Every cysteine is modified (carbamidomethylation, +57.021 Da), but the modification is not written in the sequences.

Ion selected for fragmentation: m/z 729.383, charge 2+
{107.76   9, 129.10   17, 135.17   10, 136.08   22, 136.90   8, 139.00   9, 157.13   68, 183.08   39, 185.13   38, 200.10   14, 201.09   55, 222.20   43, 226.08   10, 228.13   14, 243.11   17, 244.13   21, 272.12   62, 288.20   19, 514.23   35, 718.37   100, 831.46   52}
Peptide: [Formyl]-TAAQNIIPSSTGAAK, 0.40
Neutral mass: 1456.751 Da
Labelled peaks: {"129.10": "y1-H2O", "183.08": "b2-H2O", "200.10": "int. AQ", "201.09": "b2", "228.13": "int. NI", "243.11": "int. QN", "244.13": "a3", "272.12": "b3", "514.23": "b5", "718.37": "y8", "831.46": "y9"}

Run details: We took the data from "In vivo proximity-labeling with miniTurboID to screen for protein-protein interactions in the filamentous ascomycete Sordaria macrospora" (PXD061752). The sample was prepared from Sordaria macrospora. Experimental condition: material: mycelium, biotin affinity-enriched proteins; medium: Biomalt maize medium. The proteins were cleaved with trypsin. Spectrometer: Q Exactive HF. Fragments with a clear isotope pattern were recalculated as singly charged ions.